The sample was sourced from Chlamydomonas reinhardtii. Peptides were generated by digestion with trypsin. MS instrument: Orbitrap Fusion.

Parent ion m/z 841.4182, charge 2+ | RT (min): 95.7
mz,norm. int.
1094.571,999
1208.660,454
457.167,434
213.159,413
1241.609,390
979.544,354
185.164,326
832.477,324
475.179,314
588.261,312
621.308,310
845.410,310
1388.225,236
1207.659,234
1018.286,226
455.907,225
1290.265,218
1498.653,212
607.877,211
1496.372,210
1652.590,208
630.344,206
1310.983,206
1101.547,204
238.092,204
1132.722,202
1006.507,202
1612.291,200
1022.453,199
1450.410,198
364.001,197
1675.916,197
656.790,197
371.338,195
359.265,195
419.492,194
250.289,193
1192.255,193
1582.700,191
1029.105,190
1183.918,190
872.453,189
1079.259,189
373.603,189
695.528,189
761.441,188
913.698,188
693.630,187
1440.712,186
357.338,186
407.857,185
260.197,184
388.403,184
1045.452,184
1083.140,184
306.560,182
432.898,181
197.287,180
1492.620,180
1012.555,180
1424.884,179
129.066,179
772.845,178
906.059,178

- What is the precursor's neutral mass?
  It is 1680.822 Da, since (m/z − 1.00728) × 2 gives that value.

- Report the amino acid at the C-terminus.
  Residue: lysine (K).

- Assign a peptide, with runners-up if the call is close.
  DSGSGAIDFATDSVVLK
Confidence: near certain, 99%

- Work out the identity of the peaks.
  {"1094.571": "y_10", "457.167": "b_6-H2O", "979.544": "y_9", "832.477": "y_8", "475.179": "b_6", "588.261": "b_7", "1207.659": "y_11", "359.265": "y_3", "761.441": "y_7", "260.197": "y_2"}